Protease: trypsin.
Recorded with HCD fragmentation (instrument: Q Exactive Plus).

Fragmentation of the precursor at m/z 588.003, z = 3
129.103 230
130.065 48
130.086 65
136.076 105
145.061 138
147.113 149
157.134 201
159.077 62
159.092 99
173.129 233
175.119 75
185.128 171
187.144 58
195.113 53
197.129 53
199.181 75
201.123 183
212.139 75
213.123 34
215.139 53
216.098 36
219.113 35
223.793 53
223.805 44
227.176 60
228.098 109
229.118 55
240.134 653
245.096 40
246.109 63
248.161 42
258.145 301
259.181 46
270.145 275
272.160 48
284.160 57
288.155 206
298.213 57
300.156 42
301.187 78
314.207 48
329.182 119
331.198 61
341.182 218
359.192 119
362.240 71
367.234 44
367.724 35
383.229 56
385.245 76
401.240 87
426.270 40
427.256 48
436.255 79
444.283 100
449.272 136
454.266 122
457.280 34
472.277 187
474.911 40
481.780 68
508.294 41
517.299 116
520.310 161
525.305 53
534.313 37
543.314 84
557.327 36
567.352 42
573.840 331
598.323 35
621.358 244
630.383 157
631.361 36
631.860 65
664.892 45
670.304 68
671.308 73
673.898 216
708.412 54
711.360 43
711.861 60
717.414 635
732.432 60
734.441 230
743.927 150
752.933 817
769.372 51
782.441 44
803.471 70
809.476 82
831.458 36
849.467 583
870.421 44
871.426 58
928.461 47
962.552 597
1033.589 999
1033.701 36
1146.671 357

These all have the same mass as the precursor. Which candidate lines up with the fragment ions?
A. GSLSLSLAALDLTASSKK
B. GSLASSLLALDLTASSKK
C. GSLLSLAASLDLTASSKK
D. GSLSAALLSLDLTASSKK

Candidate B, GSLASSLLALDLTASSKK.

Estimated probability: 0.99
Peak annotations: y1-H2O 129.103; y1-NH3 130.086; b2 145.061; y1 147.113; internal LA-CO 157.134; internal AS 159.077; internal SL-CO 173.129; internal LA 185.128; internal LT-CO 187.144; internal LT-H2O 197.129; internal LL-CO 199.181; internal SL 201.123; internal LT 215.139; internal LL 227.176; internal ASS-H2O 228.098; internal LD 229.118; b3-H2O 240.134; internal ASS 246.109; b3 258.145; internal SSL-H2O 270.145; internal SLA 272.160; internal SSL 288.155; internal LLA 298.213; internal ALD 300.156; a4 301.187; internal SLL 314.207; b4 329.182; internal SLAS 359.192; y3 362.240; y7++ 367.724; internal SLLA 385.245; internal SSLL 401.240; y4 449.272; y9++ 481.780; y10-H2O++ 508.294; y10++ 517.299; y5 520.310; y11++ 573.840; b7-H2O 598.323; y6 621.358; y12++ 630.383; y13-H2O++ 664.892; y13++ 673.898; y14-H2O++ 708.412; y14++ 717.414; y7 734.441; y15-H2O++ 743.927; y15++ 752.933; b9-H2O 782.441; y16++ 809.476; y8-H2O 831.458; y8 849.467; y9 962.552; y10 1033.589; y11 1146.671